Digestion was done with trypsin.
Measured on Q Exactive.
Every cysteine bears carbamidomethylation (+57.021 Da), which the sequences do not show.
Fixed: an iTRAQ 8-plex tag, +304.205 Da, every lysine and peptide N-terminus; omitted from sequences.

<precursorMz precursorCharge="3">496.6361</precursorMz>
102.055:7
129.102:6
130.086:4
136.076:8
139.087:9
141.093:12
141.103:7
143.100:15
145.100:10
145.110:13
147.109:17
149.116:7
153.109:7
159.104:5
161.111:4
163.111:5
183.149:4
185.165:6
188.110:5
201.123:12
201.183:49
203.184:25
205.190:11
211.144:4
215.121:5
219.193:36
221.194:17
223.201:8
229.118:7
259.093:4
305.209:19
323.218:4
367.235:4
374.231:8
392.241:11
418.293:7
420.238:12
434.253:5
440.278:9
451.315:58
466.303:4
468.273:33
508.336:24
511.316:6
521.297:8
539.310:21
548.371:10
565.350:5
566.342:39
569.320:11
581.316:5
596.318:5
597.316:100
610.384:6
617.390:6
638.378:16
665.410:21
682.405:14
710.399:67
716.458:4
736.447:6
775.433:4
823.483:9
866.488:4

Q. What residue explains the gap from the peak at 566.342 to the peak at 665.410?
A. The spacing comes out at 99.068. That corresponds to valine (V), residue mass 99.068.

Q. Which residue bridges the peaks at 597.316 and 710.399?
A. Peak-to-peak difference 113.083; matches leucine or isoleucine (L/I), residue mass 113.084.

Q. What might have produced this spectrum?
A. YELIVDK
Match probability: 99%

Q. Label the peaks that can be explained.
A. 102.055 E immonium, 136.076 Y immonium, 305.209 intact tag, 440.278 a_1, 451.315 y_1, 468.273 b_1, 566.342 y_2, 569.320 a_2, 597.316 b_2, 665.410 y_3, 682.405 a_3, 710.399 b_3, 823.483 b_4